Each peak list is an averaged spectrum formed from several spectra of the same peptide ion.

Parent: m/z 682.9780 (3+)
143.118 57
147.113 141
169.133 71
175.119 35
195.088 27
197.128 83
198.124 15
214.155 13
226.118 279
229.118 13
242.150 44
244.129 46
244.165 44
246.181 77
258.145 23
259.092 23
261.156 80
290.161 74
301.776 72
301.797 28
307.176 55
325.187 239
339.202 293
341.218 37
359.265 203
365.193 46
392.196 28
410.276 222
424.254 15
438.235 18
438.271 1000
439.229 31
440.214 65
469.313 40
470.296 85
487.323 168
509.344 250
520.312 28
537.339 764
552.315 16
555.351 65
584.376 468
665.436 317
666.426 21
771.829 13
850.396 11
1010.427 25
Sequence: GIHGLYC(cam)VHC(cam)EESIMNK
ID confidence: probable
Calculated monoisotopic mass: 2045.9121 Da; Order not fixed by the main ion series: G1-G4, L5-H9, E11-S13
Annotation:
143.118 57 a2+
147.113 141 y1+
169.133 71 ?
175.119 35 ?
195.088 27 ?
197.128 83 ?
198.124 15 ?
214.155 13 ?
226.118 279 ?
229.118 13 ?
242.150 44 ?
244.129 46 y2-NH3+
244.165 44 ?
246.181 77 ?
258.145 23 ?
259.092 23 ?
261.156 80 y2+
290.161 74 b3-H2O+
301.776 72 ?
301.797 28 ?
307.176 55 ?
325.187 239 ?
339.202 293 ?
341.218 37 ?
359.265 203 ?
365.193 46 b4+
392.196 28 y3+
410.276 222 ?
424.254 15 ?
438.235 18 ?
438.271 1000 ?
439.229 31 ?
440.214 65 ?
469.313 40 ?
470.296 85 ?
487.323 168 ?
509.344 250 ?
520.312 28 ?
537.339 764 ?
552.315 16 ?
555.351 65 ?
584.376 468 ?
665.436 317 ?
666.426 21 ?
771.829 13 b13++
850.396 11 y7+
1010.427 25 y8+

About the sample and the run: Sampled organism(s): Escherichia coli. Precursor fragmentation: HCD.